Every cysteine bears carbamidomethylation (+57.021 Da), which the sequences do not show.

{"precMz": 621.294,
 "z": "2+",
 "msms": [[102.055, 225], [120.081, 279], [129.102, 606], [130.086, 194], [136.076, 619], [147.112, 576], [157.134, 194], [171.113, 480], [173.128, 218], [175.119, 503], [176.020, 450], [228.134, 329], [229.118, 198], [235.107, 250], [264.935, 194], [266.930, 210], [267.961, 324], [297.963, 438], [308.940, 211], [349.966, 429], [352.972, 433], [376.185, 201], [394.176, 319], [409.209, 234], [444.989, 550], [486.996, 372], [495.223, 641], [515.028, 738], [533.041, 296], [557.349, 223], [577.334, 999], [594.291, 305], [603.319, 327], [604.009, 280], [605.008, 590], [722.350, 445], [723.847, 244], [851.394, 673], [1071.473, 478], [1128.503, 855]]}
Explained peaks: 147.11 [y1 +K], 394.18 [y3 +SC], 495.22 [y4 +T], 594.29 [y5 +V], 722.35 [y6 +Q], 851.39 [y7 +E], 1071.47 [y9 +GY], 1128.50 [y10 +G], 171.11 [b2 +LG], 228.13 [b3 +G], 129.10 [y1-H2O], 130.09 [y1-NH3], 102.06 [Imm-E], 136.08 [Imm-Y]
Putative peptide: LGGYEQVTSCK - firm
Modified residues: only the fixed ones
Molecular formula: C52H84N14O19S
Theoretical neutral mass: 1240.5758 Da
Bond coverage: 9 of 10
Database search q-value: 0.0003

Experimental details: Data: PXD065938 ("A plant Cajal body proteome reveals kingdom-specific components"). The sample is from Nicotiana benthamiana. Peptides were produced with trypsin as the protease. Fragment m/z values are singly charged equivalents where a charge could be assigned, and as recorded otherwise.